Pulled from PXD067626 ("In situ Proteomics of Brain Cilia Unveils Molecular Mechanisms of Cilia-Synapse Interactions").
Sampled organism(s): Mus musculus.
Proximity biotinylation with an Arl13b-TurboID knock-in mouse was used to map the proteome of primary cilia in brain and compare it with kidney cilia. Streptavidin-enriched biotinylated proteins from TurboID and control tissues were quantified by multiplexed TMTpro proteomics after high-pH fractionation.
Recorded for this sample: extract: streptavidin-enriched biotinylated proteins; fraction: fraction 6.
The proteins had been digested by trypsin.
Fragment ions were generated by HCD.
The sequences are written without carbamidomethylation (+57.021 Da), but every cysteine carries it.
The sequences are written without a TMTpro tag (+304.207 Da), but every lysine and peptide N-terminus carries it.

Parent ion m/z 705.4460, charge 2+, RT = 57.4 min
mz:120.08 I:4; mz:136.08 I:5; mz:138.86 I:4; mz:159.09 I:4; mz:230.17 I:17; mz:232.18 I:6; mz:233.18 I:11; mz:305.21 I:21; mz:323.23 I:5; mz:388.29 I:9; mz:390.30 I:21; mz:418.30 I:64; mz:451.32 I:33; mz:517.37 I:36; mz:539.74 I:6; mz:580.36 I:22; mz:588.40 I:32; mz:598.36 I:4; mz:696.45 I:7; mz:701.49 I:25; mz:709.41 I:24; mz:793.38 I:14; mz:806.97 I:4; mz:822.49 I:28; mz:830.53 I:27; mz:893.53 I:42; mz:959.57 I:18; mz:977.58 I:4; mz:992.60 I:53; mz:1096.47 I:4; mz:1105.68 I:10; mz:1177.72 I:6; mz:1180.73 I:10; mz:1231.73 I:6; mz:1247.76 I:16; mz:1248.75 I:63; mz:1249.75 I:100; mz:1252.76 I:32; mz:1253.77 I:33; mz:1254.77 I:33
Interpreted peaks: 451.32 y1 +K | 580.36 y2 +E | 709.41 y3 +E | 822.49 y4 +L | 893.53 y5 +A | 992.60 y6 +V | 418.30 b1 +I | 517.37 b2 +V | 588.40 b3 +A | 701.49 b4 +L | 830.53 b5 +E | 959.57 b6 +E | 390.30 a1 | 305.21 intact tag
Putative IDs:
- IVALEEK	0.98
Formula: C52[13C]14H114N10[15N]4O18 | Theoretical neutral mass: 1408.8787 Da | Mass error: -0.9 ppm | Cleavages seen: 6 of 6 | Order not shown by the fragments: none